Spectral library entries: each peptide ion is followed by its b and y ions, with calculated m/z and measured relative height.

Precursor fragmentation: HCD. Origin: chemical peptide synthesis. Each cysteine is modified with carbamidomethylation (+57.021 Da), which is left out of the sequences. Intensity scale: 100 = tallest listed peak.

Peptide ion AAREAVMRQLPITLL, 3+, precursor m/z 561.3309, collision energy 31
132.102 (22%) "y1"
245.186 (18%) "y2"
299.183 (1%) "b3"
346.234 (2%) "y3"
365.189 (1%) "b7 2+"
428.225 (1%) "b4"
443.240 (1%) "b8 2+"
499.262 (1%) "b5"
507.269 (9%) "b9 2+"
556.370 (1%) "y5"
563.811 (53%) "b10 2+"
598.331 (1%) "b6"
612.338 (3%) "b11 2+"
668.880 (46%) "b12 2+"
719.403 (100%) "b13 2+"
775.945 (38%) "b14 2+"

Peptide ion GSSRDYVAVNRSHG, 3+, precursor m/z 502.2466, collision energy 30
145.061 (5%) "b2"
213.098 (10%) "y2"
285.641 (8%) "y5 2+"
333.646 (7%) "b6 2+"
335.175 (25%) "y6 2+"
370.694 (38%) "y7 2+"
383.180 (9%) "b7 2+"
418.698 (9%) "b8 2+"
420.228 (10%) "y8 2+"
456.231 (10%) "y4"
468.233 (28%) "b9 2+"
501.759 (38%) "y9 2+"
503.221 (23%) "b5"
570.274 (85%) "y5"
603.305 (12%) "b11 2+"
646.821 (30%) "b12 2+"
666.284 (77%) "b6"
669.343 (71%) "y6"
680.839 (11%) "y12 2+"
724.355 (6%) "y13 2+"
740.380 (100%) "y7"
765.353 (56%) "b7"
836.390 (54%) "b8"

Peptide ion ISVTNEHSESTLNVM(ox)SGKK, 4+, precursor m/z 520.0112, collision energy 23
147.113 (2%) "y1"
201.123 (18%) "b2"
333.186 (1%) "y6 2+"
390.208 (2%) "y7 2+"
419.261 (1%) "y4"
446.750 (1%) "y8 2+"
559.602 (3%) "y15 3+"
566.297 (4%) "y5"
593.273 (27%) "b11 2+"
593.284 (27%) "y16 3+"
605.311 (5%) "y11 2+"
626.307 (67%) "y17 3+"
644.311 (1%) "b18 3+"
644.325 (1%) "b6"
648.827 (3%) "y12 2+"
655.318 (100%) "y18 3+"
665.365 (3%) "y6"
706.836 (1%) "b13 2+"
717.356 (2%) "y13 2+"
779.408 (4%) "y7"
838.899 (3%) "y15 2+"
889.423 (10%) "y16 2+"

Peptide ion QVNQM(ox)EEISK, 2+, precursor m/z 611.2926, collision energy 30
147.113 (42%) "y1"
228.134 (41%) "b2"
234.145 (100%) "y2"
342.177 (22%) "b3"
347.229 (34%) "y3"
497.729 (32%) "y8 2+"
547.263 (71%) "y9 2+"
605.314 (21%) "y5"
752.349 (56%) "y6"
880.408 (30%) "y7"
994.451 (84%) "y8"
1093.519 (18%) "y9"

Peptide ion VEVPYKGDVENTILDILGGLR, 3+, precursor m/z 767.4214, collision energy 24
175.119 (4%) "y1"
229.118 (9%) "b2"
288.203 (2%) "y2"
345.224 (11%) "y3"
402.246 (70%) "y4"
428.766 (4%) "y8 2+"
485.308 (2%) "y9 2+"
515.330 (42%) "y5"
628.414 (24%) "y6"
666.328 (49%) "b12 2+"
722.870 (35%) "b13 2+"
743.441 (75%) "y7"
779.412 (7%) "b14 2+"
836.925 (27%) "b15 2+"
856.525 (100%) "y8"
893.467 (7%) "b16 2+"
950.009 (3%) "b17 2+"
969.609 (7%) "y9"
987.039 (12%) "y18 2+"
1331.648 (22%) "b12"
1444.732 (5%) "b13"

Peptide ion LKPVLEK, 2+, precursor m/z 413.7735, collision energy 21
147.113 (2%) "y1"
242.186 (40%) "b2"
276.155 (2%) "y2"
293.184 (6%) "y5 2+"
339.239 (1%) "b3"
340.721 (1%) "b6 2+"
357.231 (5%) "y6 2+"
389.239 (3%) "y3"
438.307 (1%) "b4"
488.308 (1%) "y4"
551.392 (1%) "b5"
585.361 (100%) "y5"
680.434 (1%) "b6"
713.456 (1%) "y6"

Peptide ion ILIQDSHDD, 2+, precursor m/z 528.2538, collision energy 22
134.045 (1%) "y1"
227.175 (61%) "b2"
249.072 (2%) "y2"
340.259 (10%) "b3"
386.131 (2%) "y3"
415.170 (32%) "y7 2+"
461.735 (2%) "b8 2+"
468.318 (3%) "b4"
471.712 (6%) "y8 2+"
473.163 (6%) "y4"
583.345 (2%) "b5"
588.190 (15%) "y5"
716.248 (38%) "y6"
807.436 (1%) "b7"
829.332 (100%) "y7"
942.416 (16%) "y8"

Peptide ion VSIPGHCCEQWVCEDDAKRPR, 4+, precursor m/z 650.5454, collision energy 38
175.119 (39%) "y1"
187.108 (48%) "b2"
272.172 (45%) "y2"
314.206 (89%) "y5 2+"
371.720 (59%) "y6 2+"
429.233 (13%) "y7 2+"
493.754 (12%) "y8 2+"
573.770 (74%) "y9 2+"
623.304 (57%) "y10 2+"
627.405 (37%) "y5"
715.972 (80%) "y16 3+"
734.979 (28%) "y17 3+"
742.432 (17%) "y6"
767.330 (100%) "y18 3+"
780.373 (29%) "y12 2+"
844.894 (13%) "y13 2+"
857.459 (9%) "y7"
924.909 (39%) "y14 2+"
1004.925 (79%) "y15 2+"
1073.454 (12%) "y16 2+"
1101.965 (16%) "y17 2+"
1146.532 (12%) "y9"

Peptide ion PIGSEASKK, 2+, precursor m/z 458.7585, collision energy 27
147.113 (28%) "y1"
211.144 (27%) "b2"
268.166 (4%) "b3"
275.208 (4%) "y2"
555.277 (3%) "b6"
642.309 (5%) "b7"
649.352 (6%) "y6"
706.373 (100%) "y7"
770.404 (6%) "b8"
819.457 (21%) "y8"

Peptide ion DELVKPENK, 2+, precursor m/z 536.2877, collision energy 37
147.113 (36%) "y1"
244.129 (11%) "y4 2+"
245.077 (100%) "b2"
261.156 (30%) "y2"
308.177 (7%) "y5 2+"
358.161 (34%) "b3"
390.198 (5%) "y3"
457.229 (6%) "b4"
487.251 (87%) "y4"
615.346 (47%) "y5"
714.414 (21%) "y6"
827.499 (17%) "y7"